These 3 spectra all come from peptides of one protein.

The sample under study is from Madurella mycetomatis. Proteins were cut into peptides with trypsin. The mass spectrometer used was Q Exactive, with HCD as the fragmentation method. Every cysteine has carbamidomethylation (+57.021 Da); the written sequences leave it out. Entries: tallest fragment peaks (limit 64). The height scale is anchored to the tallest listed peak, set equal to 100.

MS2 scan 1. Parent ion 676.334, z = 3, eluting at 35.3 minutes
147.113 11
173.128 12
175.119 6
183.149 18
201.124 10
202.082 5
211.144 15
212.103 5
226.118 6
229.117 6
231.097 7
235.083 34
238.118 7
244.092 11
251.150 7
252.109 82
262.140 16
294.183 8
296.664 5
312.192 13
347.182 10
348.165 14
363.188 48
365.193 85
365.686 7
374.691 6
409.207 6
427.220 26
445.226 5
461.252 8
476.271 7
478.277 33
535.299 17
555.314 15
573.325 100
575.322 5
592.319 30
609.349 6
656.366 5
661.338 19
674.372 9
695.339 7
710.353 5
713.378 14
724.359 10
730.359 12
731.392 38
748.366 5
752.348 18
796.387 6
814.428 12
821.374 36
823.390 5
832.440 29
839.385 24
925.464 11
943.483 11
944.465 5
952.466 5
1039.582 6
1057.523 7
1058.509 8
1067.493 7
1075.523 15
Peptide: NHLLGGCSIDQTGTPLTDK
Match probability: 99%
Close rivals: none found
Fragment assignments:
147.113 11 y1
173.128 12 int SI-CO
175.119 6 ?
183.149 18 int PL-CO
201.124 10 int SI
202.082 5 ?
211.144 15 int PL
212.103 5 ?
226.118 6 ?
229.117 6 int ID
231.097 7 ?
235.083 34 b2-NH3
238.118 7 ?
244.092 11 int DQ
251.150 7 int HL
252.109 82 b2
262.140 16 y2
294.183 8 int TPL-H2O
296.664 5 b6^2
312.192 13 int TPL
347.182 10 b3-H2O
348.165 14 b3-NH3
363.188 48 y3
365.193 85 b3
365.686 7 ?
374.691 6 ?
409.207 6 ?
427.220 26 int PLTD
445.226 5 ?
461.252 8 b4-NH3
476.271 7 y4
478.277 33 b4
535.299 17 b5
555.314 15 y5-H2O
573.325 100 y5
575.322 5 ?
592.319 30 b6
609.349 6 ?
656.366 5 y6-H2O
661.338 19 ?
674.372 9 y6
695.339 7 ?
710.353 5 ?
713.378 14 y7-H2O
724.359 10 a7
730.359 12 ?
731.392 38 y7
748.366 5 ?
752.348 18 b7
796.387 6 ?
814.428 12 y8-H2O
821.374 36 b8-H2O
823.390 5 y16-NH3^2
832.440 29 y8
839.385 24 b8
925.464 11 ?
943.483 11 ?
944.465 5 ?
952.466 5 b9
1039.582 6 ?
1057.523 7 y10-H2O
1058.509 8 y10-NH3
1067.493 7 b10
1075.523 15 y10

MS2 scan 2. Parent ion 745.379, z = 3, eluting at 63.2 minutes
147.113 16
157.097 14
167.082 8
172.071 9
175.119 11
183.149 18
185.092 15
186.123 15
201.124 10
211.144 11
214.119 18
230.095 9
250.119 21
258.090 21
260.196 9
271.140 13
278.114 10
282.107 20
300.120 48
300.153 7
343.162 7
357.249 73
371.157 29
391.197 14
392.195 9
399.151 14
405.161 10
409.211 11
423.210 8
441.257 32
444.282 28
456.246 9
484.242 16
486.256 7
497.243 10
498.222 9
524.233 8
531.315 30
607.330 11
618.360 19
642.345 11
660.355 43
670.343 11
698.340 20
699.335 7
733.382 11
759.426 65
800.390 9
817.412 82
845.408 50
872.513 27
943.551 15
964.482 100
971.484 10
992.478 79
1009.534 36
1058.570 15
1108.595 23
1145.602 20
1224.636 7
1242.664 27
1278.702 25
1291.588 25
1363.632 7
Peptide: GNLRPCFFPSDALVESSPLK
Match probability: 99%
Close rivals: none found
Fragment assignments:
147.113 16 y1
157.097 14 int PS-CO
167.082 8 int PS-H2O
172.071 9 b2
175.119 11 ?
183.149 18 int PL-CO
185.092 15 int PS
186.123 15 ?
201.124 10 ?
211.144 11 int PL
214.119 18 ?
230.095 9 int PC-CO
250.119 21 ?
258.090 21 int PC
260.196 9 y2
271.140 13 ?
278.114 10 ?
282.107 20 int PSD-H2O
300.120 48 int PSD
300.153 7 int DAL
343.162 7 ?
357.249 73 y3
371.157 29 int PSDA
391.197 14 ?
392.195 9 int FFP
399.151 14 ?
405.161 10 int PCF
409.211 11 ?
423.210 8 b7^2
441.257 32 b4
444.282 28 y4
456.246 9 ?
484.242 16 int PSDAL
486.256 7 ?
497.243 10 ?
498.222 9 ?
524.233 8 ?
531.315 30 y5
607.330 11 ?
618.360 19 ?
642.345 11 y6-H2O
660.355 43 y6
670.343 11 a6
698.340 20 b6
699.335 7 ?
733.382 11 ?
759.426 65 y7
800.390 9 ?
817.412 82 a7
845.408 50 b7
872.513 27 y8
943.551 15 y9
964.482 100 a8
971.484 10 ?
992.478 79 b8
1009.534 36 ?
1058.570 15 y10
1108.595 23 ?
1145.602 20 y11
1224.636 7 y12-H2O
1242.664 27 y12
1278.702 25 ?
1291.588 25 b11
1363.632 7 ?

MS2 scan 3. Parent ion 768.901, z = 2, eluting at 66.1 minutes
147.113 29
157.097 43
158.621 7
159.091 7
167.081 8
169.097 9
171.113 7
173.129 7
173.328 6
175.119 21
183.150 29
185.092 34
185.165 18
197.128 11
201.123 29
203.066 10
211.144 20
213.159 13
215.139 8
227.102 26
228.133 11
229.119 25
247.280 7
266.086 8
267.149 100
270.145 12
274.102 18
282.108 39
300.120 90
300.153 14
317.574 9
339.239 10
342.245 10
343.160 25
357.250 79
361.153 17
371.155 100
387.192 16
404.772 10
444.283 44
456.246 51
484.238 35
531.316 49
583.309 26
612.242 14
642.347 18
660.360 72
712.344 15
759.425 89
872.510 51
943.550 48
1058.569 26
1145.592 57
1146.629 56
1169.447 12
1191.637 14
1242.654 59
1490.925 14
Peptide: FFPSDALVESSPLK
Match probability: 99%
Close rivals: none found
Fragment assignments:
147.113 29 y1
157.097 43 int PS-CO
158.621 7 ?
159.091 7 ?
167.081 8 int PS-H2O
169.097 9 ?
171.113 7 ?
173.129 7 ?
173.328 6 ?
175.119 21 ?
183.150 29 int PL-CO
185.092 34 int PS
185.165 18 int LV-CO
197.128 11 ?
201.123 29 int VE-CO
203.066 10 int SD
211.144 20 int PL
213.159 13 int LV
215.139 8 ?
227.102 26 ?
228.133 11 ?
229.119 25 int VE
247.280 7 ?
266.086 8 ?
267.149 100 a2
270.145 12 ?
274.102 18 int SDA
282.108 39 int PSD-H2O
300.120 90 int PSD
300.153 14 int DAL
317.574 9 ?
339.239 10 y3-H2O
342.245 10 ?
343.160 25 ?
357.250 79 y3
361.153 17 ?
371.155 100 int PSDA
387.192 16 ?
404.772 10 ?
444.283 44 y4
456.246 51 ?
484.238 35 int PSDAL
531.316 49 y5
583.309 26 int PSDALV
612.242 14 ?
642.347 18 y6-H2O
660.360 72 y6
712.344 15 ?
759.425 89 y7
872.510 51 y8
943.550 48 y9
1058.569 26 y10
1145.592 57 y11
1146.629 56 ?
1169.447 12 ?
1191.637 14 ?
1242.654 59 y12
1490.925 14 ?

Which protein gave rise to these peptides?
3-isopropylmalate dehydrogenase (MMYC01_207735, A0A175VWJ3).

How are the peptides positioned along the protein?
NHLLGGCSIDQTGTPLTDK (43-61), GNLRPCFFPSDALVESSPLK (104-123), FFPSDALVESSPLK (110-123).

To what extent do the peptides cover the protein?
Covered: 39 of 363 residues = 11%.